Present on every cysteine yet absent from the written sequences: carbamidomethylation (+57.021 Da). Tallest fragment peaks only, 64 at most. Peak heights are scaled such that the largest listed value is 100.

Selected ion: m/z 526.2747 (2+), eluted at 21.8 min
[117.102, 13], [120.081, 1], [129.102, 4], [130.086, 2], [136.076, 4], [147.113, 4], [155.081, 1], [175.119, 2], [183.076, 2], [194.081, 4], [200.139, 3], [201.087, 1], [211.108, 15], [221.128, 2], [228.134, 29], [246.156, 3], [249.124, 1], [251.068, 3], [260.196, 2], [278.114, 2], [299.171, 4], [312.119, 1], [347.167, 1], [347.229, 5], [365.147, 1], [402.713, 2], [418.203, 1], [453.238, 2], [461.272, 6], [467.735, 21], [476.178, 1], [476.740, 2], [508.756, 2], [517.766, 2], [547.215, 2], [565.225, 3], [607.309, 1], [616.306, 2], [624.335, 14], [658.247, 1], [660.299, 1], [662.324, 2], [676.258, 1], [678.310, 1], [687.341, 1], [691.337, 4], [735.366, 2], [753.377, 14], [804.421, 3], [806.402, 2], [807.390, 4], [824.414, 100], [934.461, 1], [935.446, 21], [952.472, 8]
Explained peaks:
- y1-H2O, 129.102
- y1-NH3, 130.086
- imm Y, 136.076
- y1, 147.113
- internal AE-H2O, 183.076
- a2, 200.139
- internal AE, 201.087
- b2-NH3, 211.108
- b2, 228.134
- y2, 260.196
- internal YN, 278.114
- b3, 299.171
- y3, 347.229
- internal YNS, 365.147
- y4, 461.272
- y8-H2O++, 467.735
- y8++, 476.740
- precursor-NH3++, 517.766
- y5-NH3, 607.309
- y5, 624.335
- y6-H2O, 735.366
- y6, 753.377
- y7-H2O, 806.402
- y7-NH3, 807.390
- y7, 824.414
- y8-H2O, 934.461
- y8-NH3, 935.446
- y8, 952.472
Peptide call: VQAEYNSIK
Estimated probability: 0.99
Modified residues: none; Molecular formula: C46H74N12O16; Theoretical neutral mass: 1050.5346 Da; Error: +0.3 ppm; Precursor neutral mass: 1050.535 Da; Order not shown by the fragments: none

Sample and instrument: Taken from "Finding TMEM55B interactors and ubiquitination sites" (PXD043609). Source species: Homo sapiens. The sample: strain: U2OS; material: cells; genotype: overexpression of TMEM55B-GFP; extract: GFP immunoprecipitation, gel bands. Enzymatic digestion was performed using trypsin. The instrument in this experiment was Orbitrap Fusion Lumos; ions were fragmented by HCD.